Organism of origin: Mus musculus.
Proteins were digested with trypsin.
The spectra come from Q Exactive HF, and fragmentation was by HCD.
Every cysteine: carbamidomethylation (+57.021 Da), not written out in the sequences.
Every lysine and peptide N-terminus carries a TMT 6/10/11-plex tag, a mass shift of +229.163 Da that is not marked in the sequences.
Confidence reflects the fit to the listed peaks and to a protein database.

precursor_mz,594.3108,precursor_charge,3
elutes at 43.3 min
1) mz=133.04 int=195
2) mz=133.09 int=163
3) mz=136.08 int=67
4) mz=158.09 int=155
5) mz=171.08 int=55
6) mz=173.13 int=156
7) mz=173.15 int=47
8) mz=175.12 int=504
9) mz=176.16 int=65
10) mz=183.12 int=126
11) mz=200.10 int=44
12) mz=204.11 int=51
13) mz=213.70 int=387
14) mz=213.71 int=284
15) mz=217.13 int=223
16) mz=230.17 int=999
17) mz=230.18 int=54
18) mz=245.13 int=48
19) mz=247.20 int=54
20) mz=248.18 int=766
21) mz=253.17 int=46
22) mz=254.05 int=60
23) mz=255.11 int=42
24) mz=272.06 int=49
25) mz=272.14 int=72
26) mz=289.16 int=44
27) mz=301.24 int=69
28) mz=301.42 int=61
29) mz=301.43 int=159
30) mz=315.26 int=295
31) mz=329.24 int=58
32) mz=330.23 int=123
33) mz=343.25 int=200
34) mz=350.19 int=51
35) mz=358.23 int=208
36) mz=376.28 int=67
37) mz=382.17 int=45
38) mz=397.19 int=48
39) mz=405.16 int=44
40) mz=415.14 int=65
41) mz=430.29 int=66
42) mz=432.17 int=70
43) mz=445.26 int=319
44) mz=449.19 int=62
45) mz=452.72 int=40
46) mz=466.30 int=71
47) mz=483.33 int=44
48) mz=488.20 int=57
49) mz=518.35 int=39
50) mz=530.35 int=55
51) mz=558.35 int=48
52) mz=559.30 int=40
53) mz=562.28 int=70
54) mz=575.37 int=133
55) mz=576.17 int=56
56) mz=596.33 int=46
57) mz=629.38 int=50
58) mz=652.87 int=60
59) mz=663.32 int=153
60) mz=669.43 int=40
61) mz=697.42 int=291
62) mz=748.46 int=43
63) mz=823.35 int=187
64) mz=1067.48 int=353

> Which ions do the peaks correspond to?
{"y1 +R": 175.12, "y2 +N": 289.16, "y3 +C": 449.19, "y4 +I": 562.28, "y5 +T": 663.32, "y6 +C": 823.35, "y8 +PF": 1067.48, "b1 +Q": 358.23, "b2 +S": 445.26, "b3 +L": 558.35, "y1-17": 158.09, "y2-17": 272.14, "y3-17": 432.17, "b4-17": 697.42, "a1": 330.23, "a3": 530.35, "int(PFC)": 405.16, "immonium C(cam)": 133.04, "tag ion": 230.17}

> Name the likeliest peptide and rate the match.
#1 QSLRPFCTICNR 0.99

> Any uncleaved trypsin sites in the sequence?
Zero missed sites.

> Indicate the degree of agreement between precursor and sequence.
Theoretical m/z = 594.3098, thus error = +1.7 ppm.

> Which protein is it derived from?
CDKN1A interacting zinc finger protein 1 (Ciz1, Q8VEH2), residues 625 to 636.